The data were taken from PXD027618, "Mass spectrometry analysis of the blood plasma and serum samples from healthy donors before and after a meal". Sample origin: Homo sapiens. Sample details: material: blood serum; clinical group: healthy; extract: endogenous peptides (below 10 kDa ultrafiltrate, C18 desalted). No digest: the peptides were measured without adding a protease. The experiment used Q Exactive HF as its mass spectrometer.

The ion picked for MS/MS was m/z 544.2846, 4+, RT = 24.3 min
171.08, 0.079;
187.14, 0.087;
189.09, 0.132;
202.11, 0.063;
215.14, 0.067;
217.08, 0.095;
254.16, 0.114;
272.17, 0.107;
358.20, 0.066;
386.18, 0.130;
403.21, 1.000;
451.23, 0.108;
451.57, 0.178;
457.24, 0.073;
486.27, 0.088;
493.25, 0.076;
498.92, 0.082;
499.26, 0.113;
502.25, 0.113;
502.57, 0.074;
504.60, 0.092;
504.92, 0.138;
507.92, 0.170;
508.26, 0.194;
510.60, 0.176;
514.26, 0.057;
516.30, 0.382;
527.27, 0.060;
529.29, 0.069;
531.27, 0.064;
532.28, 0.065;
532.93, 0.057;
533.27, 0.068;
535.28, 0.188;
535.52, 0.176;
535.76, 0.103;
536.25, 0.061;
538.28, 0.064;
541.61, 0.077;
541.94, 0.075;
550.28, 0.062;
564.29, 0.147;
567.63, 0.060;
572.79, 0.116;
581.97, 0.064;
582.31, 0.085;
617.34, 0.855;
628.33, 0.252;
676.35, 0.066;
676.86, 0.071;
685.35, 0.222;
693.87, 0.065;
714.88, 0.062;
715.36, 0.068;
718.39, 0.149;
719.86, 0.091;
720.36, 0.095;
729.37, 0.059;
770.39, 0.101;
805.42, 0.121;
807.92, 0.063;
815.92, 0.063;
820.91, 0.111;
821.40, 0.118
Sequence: SESVRRPWEKNSTTLPRM (99%)
Monoisotopic mass: 2173.1062 Da
Error: +1.4 ppm
Explained intensity: 56%
Backbone bonds with an ion: 9 of 17
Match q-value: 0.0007
From protein: Vasodilator-stimulated phosphoprotein (VASP, P50552)
Protein positions: 303-320
Organism: Homo sapiens
Order taken from the database: S1-E2, S3-R6, P7-E9, P16-M18
Annotated peaks:
171.08, 0.079 = unknown;
187.14, 0.087 = int TL-CO;
189.09, 0.132 = a2;
202.11, 0.063 = y3(2+);
215.14, 0.067 = int TL;
217.08, 0.095 = b2;
254.16, 0.114 = int RP;
272.17, 0.107 = unknown;
358.20, 0.066 = b6(2+);
386.18, 0.130 = y3-NH3;
403.21, 1.000 = y3;
451.23, 0.108 = y8-H2O(2+);
451.57, 0.178 = unknown;
457.24, 0.073 = b11(3+);
486.27, 0.088 = unknown;
493.25, 0.076 = unknown;
498.92, 0.082 = unknown;
499.26, 0.113 = unknown;
502.25, 0.113 = unknown;
502.57, 0.074 = unknown;
504.60, 0.092 = unknown;
504.92, 0.138 = unknown;
507.92, 0.170 = unknown;
508.26, 0.194 = unknown;
510.60, 0.176 = unknown;
514.26, 0.057 = unknown;
516.30, 0.382 = y4;
527.27, 0.060 = unknown;
529.29, 0.069 = unknown;
531.27, 0.064 = unknown;
532.28, 0.065 = unknown;
532.93, 0.057 = unknown;
533.27, 0.068 = unknown;
535.28, 0.188 = unknown;
535.52, 0.176 = unknown;
535.76, 0.103 = unknown;
536.25, 0.061 = unknown;
538.28, 0.064 = unknown;
541.61, 0.077 = unknown;
541.94, 0.075 = unknown;
550.28, 0.062 = unknown;
564.29, 0.147 = b9(2+);
567.63, 0.060 = unknown;
572.79, 0.116 = unknown;
581.97, 0.064 = unknown;
582.31, 0.085 = unknown;
617.34, 0.855 = y5;
628.33, 0.252 = b10(2+);
676.35, 0.066 = b11-H2O(2+);
676.86, 0.071 = b11-H2O(2+)+i;
685.35, 0.222 = b11(2+);
693.87, 0.065 = unknown;
714.88, 0.062 = unknown;
715.36, 0.068 = unknown;
718.39, 0.149 = y6;
719.86, 0.091 = b12-H2O(2+);
720.36, 0.095 = b12-NH3(2+);
729.37, 0.059 = unknown;
770.39, 0.101 = b13-H2O(2+);
805.42, 0.121 = y7;
807.92, 0.063 = unknown;
815.92, 0.063 = unknown;
820.91, 0.111 = b14-H2O(2+);
821.40, 0.118 = b14-NH3(2+)